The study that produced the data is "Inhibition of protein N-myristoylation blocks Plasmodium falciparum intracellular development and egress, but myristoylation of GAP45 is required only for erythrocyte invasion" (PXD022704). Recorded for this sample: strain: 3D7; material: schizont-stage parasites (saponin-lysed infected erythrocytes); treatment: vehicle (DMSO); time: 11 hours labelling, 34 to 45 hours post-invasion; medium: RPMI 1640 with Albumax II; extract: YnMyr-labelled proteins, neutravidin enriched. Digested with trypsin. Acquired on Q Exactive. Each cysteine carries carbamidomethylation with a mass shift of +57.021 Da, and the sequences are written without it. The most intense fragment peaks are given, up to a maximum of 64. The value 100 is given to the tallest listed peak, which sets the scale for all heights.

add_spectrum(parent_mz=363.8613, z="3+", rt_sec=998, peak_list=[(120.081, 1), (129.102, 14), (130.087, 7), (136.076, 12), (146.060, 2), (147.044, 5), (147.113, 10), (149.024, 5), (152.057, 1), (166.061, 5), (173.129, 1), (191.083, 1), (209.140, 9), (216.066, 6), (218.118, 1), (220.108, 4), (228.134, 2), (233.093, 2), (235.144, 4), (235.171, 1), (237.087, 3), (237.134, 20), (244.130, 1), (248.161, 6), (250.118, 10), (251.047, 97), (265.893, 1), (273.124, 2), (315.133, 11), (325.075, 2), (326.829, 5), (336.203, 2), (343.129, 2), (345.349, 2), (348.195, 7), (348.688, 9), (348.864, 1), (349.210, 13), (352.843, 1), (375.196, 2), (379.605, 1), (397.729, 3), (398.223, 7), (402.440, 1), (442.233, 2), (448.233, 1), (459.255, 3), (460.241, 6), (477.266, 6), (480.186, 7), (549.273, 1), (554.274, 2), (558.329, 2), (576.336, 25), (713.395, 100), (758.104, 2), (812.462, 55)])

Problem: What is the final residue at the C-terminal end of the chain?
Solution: Lysine, K.

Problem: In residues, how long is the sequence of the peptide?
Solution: Length: 9 residues.

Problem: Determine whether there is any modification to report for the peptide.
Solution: Modifications to report: none.

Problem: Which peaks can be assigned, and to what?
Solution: [(147.113, "y1 +K"), (248.161, "y2 +T"), (349.210, "y3 +T"), (477.266, "y4 +Q"), (576.336, "y5 +V"), (713.395, "y6 +H"), (812.462, "y7 +V"), (129.102, "y1-H2O"), (130.087, "y1-NH3"), (459.255, "y4-H2O"), (460.241, "y4-NH3"), (558.329, "y5-H2O"), (348.195, "y6-H2O²⁺"), (348.688, "y6-NH3²⁺"), (397.729, "y7-H2O²⁺"), (398.223, "y7-NH3²⁺"), (250.118, "a2"), (209.140, "internal-VH-CO"), (228.134, "internal-VQ"), (237.134, "internal-VH"), (336.203, "internal-VHV"), (136.076, "imm(Y)")]

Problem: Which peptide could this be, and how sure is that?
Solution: NYVHVQTTK
Estimated confidence: 99%

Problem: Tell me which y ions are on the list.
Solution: y1, y2, y3, y4, y5, y6 and y7.

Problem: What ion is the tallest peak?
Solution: Ion: y6. m/z: 713.395. Corresponds to the last 6 residues (HVQTTK), charge 1+.

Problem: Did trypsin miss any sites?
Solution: Zero missed sites.

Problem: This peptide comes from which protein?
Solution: Dolichyl-diphosphooligosaccharide--protein glycosyltransferase subunit 1 (PF3D7_0311600, O77351), residues 488 to 496.